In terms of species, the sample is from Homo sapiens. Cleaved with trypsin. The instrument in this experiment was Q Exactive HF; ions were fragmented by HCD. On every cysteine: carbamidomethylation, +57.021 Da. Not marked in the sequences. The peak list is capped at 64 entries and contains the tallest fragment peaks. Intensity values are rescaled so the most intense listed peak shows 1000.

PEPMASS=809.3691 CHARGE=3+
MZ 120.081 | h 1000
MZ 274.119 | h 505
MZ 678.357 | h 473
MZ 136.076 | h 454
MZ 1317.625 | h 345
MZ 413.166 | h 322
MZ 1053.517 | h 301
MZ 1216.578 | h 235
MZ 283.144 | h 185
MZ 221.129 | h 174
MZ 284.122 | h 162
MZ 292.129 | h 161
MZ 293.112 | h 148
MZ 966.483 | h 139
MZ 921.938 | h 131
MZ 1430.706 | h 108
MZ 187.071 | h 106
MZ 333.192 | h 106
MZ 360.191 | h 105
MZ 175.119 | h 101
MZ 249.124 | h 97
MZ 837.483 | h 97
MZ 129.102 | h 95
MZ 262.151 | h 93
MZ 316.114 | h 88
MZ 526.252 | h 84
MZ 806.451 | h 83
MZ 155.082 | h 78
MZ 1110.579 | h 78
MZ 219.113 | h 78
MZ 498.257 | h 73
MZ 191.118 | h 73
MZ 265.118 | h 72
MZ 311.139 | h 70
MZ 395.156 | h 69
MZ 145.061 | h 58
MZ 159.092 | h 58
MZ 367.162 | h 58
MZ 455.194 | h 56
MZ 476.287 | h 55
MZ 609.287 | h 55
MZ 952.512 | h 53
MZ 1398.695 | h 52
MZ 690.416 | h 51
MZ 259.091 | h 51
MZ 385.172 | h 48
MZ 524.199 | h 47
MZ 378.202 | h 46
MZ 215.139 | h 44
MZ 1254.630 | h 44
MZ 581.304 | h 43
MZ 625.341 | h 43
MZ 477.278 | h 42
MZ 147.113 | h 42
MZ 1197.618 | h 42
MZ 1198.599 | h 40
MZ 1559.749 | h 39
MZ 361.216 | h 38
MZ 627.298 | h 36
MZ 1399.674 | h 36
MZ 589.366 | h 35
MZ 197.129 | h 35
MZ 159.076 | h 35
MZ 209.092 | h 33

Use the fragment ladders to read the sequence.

The precursor's neutral mass is 2425.085 Da, given m/z 809.3691 and charge 3+.

We read the y series from the C-terminus, starting from water plus a proton (19.018):
y1 175.119: +156.101 = R
y2 262.151: +87.032 = S
y3 361.216: +99.065 = V
y5 581.304: +220.088 = perhaps G + Y (order unknown)
y6 678.357: +97.053 = P
y7 806.451: +128.094 = K
y8 966.483: +160.032 = C(+57.02)
y9 1053.517: +87.034 = S
y10 1216.578: +163.061 = Y
y11 1317.625: +101.047 = T
y12 1430.706: +113.081 = L/I
y13 1559.749: +129.043 = E
Remaining mass between the last y ion and MH+: 866.34 = a gap of unknown composition

The b ladder begins at 1.007 (a proton) and is read from the N-terminus:
b? 145.061: +144.054 = perhaps G + S (order unknown)
b? 292.129: +147.068 = F
b? 455.194: +163.065 = Y

Between the cleavages of b 455.194 and y 1559.749, by the precursor mass: 412.16 = a gap of unknown composition

Partial sequence: {144.054}FY{412.16}ELTYSCKP{220.088}VSR. L = Leu or Ile.

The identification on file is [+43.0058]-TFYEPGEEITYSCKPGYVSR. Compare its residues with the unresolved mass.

Gap 144.054 -> [+43.0058]-T (144.053)
Gap 412.16 -> EPGE (412.159)
Gap 220.088 -> GY (220.085)
Its calculated mass is 2425.090 Da, and the precursor gives 2425.085.

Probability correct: 90%
Identified fragments:
- 120.081: immonium F
- 136.076: immonium Y
- 145.061: b1
- 155.082: internal-PG
- 159.076: internal-GE-CO
- 175.119: y1
- 187.071: internal-GE
- 197.129: internal-IT-H2O
- 215.139: internal-IT
- 259.091: internal-EE
- 262.151: y2
- 265.118: internal-TY
- 274.119: b2-H2O
- 283.144: internal-FY-CO
- 284.122: internal-EPG
- 292.129: b2
- 293.112: internal-YE
- 311.139: internal-FY
- 316.114: internal-GEE
- 360.191: internal-ITY-H2O
- 361.216: y3
- 378.202: internal-ITY
- 413.166: internal-EPGE
- 455.194: b3
- 526.252: internal-PGEEI
- 581.304: y5
- 627.298: internal-PGEEIT
- 678.357: y6
- 806.451: y7
- 921.938: y16++
- 966.483: y8
- 1053.517: y9
- 1216.578: y10
- 1317.625: y11
- 1430.706: y12
- 1559.749: y13